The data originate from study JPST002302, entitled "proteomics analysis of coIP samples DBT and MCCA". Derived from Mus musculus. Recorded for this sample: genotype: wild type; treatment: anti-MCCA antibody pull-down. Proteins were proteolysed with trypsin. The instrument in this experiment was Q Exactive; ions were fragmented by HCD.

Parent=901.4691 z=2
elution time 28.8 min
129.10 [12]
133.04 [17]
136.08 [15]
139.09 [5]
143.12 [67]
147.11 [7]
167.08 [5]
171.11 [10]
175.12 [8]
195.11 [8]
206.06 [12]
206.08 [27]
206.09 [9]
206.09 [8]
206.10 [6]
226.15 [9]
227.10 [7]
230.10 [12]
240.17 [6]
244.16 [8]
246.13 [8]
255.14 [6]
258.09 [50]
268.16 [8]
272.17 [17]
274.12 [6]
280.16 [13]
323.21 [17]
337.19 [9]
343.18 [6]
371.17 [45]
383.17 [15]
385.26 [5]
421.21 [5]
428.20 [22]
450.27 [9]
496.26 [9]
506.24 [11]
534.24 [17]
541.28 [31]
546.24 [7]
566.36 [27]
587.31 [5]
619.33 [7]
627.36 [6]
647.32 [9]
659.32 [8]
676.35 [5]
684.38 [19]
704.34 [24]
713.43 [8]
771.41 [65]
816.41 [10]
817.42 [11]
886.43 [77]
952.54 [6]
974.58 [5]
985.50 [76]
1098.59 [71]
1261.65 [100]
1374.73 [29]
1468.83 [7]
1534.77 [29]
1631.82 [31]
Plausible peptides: {"[+57.0215]-LPC[+57.0215]IYLVDSGGANLPR": "85%"}
Formula: C79H128N22O24S | Theoretical neutral mass: 1800.9193 Da | Intensity explained: 75% | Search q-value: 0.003 | Organism: Mus musculus | Measured neutral mass: 1800.924 Da | Order not shown by the fragments: G11-N13
Labelled peaks:
- 133.04: imm(C(cam))
- 136.08: imm(Y)
- 143.12: a1
- 171.11: b1
- 175.12: y1
- 230.10: internal PC[+57.0215]-CO
- 240.17: a2
- 246.13: internal C[+57.0215]I-CO
- 255.14: y2-NH3
- 258.09: internal PC[+57.0215]
- 268.16: b2
- 272.17: y2
- 274.12: internal C[+57.0215]I
- 371.17: internal PC[+57.0215]I
- 385.26: y3
- 428.20: b3
- 534.24: internal PC[+57.0215]IY
- 541.28: b4
- 627.36: y6
- 647.32: internal PC[+57.0215]IYL
- 676.35: a5
- 684.38: y7
- 704.34: b5
- 771.41: y8
- 816.41: y15^2
- 817.42: b6
- 886.43: y9
- 985.50: y10
- 1098.59: y11
- 1261.65: y12
- 1374.73: y13
- 1534.77: y14
- 1631.82: y15